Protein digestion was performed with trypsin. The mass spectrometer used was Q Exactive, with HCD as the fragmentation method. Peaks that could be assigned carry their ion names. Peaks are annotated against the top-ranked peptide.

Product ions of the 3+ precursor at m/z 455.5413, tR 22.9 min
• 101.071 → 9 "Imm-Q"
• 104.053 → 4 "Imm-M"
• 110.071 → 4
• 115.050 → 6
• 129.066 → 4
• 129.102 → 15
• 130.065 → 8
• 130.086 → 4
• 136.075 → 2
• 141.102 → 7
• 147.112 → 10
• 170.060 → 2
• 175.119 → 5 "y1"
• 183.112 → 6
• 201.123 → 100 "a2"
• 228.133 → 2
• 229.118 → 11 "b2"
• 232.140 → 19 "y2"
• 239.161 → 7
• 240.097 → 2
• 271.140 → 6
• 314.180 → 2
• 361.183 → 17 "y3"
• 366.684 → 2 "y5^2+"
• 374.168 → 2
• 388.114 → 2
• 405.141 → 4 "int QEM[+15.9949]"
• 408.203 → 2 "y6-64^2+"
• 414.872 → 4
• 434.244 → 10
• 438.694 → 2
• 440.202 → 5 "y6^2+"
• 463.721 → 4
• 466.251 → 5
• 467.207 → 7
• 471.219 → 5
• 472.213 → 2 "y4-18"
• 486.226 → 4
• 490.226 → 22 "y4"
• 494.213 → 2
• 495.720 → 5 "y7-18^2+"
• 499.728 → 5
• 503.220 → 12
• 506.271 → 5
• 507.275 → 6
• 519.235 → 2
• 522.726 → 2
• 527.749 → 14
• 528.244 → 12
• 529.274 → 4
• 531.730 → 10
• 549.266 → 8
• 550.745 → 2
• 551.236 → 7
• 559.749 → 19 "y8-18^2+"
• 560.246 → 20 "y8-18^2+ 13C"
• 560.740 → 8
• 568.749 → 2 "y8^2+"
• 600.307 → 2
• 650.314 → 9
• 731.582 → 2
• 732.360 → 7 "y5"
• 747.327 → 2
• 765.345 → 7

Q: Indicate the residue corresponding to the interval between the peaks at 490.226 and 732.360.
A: The gap is 242.134, which matches lysine (K) with a diglycine remnant of ubiquitin, residue mass 242.138.

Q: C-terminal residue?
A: R, arginine.

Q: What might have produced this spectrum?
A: DLQEM[+15.9949]K[+114.0429]EEGR - near certain, 99%

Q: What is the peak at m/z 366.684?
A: The ion at m/z 366.684 is y5^2+, corresponding to the last 5 residues (KEEGR), charge 2+.